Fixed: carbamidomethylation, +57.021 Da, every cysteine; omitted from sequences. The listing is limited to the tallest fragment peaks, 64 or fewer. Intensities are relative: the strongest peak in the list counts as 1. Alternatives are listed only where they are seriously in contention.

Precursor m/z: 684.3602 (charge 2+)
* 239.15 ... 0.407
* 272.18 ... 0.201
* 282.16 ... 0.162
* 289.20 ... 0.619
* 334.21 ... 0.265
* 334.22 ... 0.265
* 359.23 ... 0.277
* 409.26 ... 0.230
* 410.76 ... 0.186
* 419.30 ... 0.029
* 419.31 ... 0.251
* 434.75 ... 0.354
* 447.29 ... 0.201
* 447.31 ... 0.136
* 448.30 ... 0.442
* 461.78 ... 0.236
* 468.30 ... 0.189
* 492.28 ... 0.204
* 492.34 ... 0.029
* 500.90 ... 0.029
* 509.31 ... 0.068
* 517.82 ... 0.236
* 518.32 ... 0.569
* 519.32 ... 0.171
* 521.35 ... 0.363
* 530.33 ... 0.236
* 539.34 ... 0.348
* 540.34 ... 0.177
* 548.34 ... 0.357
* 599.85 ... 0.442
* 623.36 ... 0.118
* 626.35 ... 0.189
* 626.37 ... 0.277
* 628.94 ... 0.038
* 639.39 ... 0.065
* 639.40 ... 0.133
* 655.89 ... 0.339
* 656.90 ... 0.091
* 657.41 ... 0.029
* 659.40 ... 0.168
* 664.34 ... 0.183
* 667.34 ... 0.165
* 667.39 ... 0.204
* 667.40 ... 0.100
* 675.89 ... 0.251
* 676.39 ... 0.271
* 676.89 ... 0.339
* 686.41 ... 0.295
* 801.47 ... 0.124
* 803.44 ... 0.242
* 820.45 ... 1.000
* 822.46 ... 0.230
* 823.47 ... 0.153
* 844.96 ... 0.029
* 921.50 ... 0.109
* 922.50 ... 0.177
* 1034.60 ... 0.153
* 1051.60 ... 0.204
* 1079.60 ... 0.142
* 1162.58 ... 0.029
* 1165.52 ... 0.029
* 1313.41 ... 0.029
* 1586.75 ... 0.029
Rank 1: GIYLTHGSHLGGR (99%)
PTMs: none | Chemical formula: C60H94N20O17 | Error: -3.5 ppm | Share of listed intensity explained: 45% | Protein: Phospholipid-transporting ATPase accessory subunit LEM3 (LEM3, P42838) | Residues: 358-370 | Precursor neutral mass: 1366.706 Da
Peak annotations: 289.20 (y3), 539.34 (y5), 626.37 (y6), 820.45 (y8), 410.76 (y8++), 921.50 (y9), 1034.60 (y10), 517.82 (y10++), 655.89 (y12++), 334.21 (b3), 447.29 (b4), 548.34 (b5), 1079.60 (b10), 272.18 (y3-NH3), 521.35 (y5-H2O), 803.44 (y8-NH3), 530.33 (b5-H2O), 667.39 (b6-H2O), 419.31 (a4), 657.41 (a6), 801.47 (a8), 1051.60 (a10), 1165.52 (a12)

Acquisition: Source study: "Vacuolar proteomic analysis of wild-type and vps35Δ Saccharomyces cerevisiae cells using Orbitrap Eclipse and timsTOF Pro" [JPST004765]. Organism(s): Saccharomyces cerevisiae. Enzyme used for proteolysis: trypsin. MS2 resolution: low (0.5 m/z tolerance).